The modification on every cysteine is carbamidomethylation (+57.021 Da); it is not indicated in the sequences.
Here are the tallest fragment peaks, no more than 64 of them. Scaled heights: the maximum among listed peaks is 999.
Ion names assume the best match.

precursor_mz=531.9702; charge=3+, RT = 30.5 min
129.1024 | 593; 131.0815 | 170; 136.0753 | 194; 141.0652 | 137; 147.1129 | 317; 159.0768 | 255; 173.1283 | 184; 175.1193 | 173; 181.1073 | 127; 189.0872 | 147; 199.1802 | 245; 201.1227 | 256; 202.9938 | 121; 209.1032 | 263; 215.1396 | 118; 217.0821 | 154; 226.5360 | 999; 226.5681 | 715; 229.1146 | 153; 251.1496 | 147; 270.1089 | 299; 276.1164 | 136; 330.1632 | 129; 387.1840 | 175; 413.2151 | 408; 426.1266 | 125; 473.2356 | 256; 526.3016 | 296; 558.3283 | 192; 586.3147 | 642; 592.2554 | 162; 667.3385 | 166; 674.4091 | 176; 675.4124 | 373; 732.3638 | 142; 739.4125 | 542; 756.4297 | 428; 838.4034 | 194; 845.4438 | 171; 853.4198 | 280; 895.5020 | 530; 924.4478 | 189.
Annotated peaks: 129.1024 y1-H2O; 147.1129 y1; 413.2151 y3; 473.2356 b5; 526.3016 y4; 558.3283 a6; 586.3147 b6; 739.4125 y6; 756.4297 b8; 895.5020 y8
Best candidate: KASGEIIGVNVIHEK
Confidence: very strong
PTMs: none; Error: +0.1 ppm; Share of listed intensity explained: 37%

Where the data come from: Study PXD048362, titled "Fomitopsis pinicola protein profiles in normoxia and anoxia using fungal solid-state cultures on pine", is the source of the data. The biological material was derived from Fomitopsis pinicola. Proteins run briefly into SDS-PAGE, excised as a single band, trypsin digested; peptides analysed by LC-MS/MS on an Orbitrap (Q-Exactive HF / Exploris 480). The protease used was trypsin. Instrument for these spectra: Orbitrap Exploris 480.